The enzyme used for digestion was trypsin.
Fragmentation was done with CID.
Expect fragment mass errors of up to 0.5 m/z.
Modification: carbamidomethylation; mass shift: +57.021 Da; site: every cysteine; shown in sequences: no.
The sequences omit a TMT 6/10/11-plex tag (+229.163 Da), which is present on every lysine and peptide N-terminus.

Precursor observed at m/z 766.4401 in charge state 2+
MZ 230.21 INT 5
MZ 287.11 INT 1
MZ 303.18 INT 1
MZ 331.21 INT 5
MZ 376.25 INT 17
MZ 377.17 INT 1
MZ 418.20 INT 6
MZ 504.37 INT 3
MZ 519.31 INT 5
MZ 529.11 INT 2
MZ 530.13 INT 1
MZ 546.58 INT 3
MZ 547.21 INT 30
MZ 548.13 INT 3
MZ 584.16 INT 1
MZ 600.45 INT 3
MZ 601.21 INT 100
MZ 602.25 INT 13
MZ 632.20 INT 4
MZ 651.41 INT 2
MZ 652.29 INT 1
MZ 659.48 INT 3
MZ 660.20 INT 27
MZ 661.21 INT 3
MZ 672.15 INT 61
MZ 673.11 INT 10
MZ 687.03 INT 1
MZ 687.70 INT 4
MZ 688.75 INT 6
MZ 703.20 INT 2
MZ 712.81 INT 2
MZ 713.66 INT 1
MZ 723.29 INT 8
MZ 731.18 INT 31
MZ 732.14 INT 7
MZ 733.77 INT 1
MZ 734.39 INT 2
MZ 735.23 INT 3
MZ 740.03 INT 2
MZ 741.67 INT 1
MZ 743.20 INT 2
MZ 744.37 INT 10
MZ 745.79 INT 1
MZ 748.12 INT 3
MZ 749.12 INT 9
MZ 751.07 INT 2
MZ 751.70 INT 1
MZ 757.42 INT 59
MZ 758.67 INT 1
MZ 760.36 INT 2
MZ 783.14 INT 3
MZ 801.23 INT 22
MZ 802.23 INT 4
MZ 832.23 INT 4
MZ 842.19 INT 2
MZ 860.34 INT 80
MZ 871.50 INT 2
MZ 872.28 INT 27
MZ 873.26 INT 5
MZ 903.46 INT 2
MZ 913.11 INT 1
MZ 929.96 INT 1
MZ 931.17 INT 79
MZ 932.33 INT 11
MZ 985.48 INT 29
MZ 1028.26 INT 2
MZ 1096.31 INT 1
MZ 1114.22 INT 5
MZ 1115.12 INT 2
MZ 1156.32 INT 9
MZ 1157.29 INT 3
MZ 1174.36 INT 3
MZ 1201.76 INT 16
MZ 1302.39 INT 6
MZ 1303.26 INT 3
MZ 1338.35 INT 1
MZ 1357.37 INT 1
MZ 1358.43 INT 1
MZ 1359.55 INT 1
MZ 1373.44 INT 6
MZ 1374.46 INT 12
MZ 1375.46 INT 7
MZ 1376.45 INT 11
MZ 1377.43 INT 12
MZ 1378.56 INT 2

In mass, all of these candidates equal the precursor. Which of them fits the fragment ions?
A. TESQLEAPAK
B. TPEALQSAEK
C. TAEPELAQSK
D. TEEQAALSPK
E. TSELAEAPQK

Option E.

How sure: near certain
Explained peaks:
b1	331.21
y1	376.25
y1 iso1	377.17
b2	418.20
y2	504.37
a3	519.31
b3-H2O	529.11
b3	547.21
b3 iso1	548.13
y3	601.21
y3 iso1	602.25
a4	632.20
b4	660.20
b4 iso1	661.21
y4	672.15
y4 iso1	673.11
a5	703.20
b5	731.18
b5 iso1	732.14
precursor-H2O 2+	757.42
y5-H2O	783.14
y5	801.23
y5 iso1	802.23
a6	832.23
b6	860.34
y6	872.28
y6 iso1	873.26
b7	931.17
b7 iso1	932.33
y7	985.48
b9	1156.32
b9 iso1	1157.29
y9	1201.76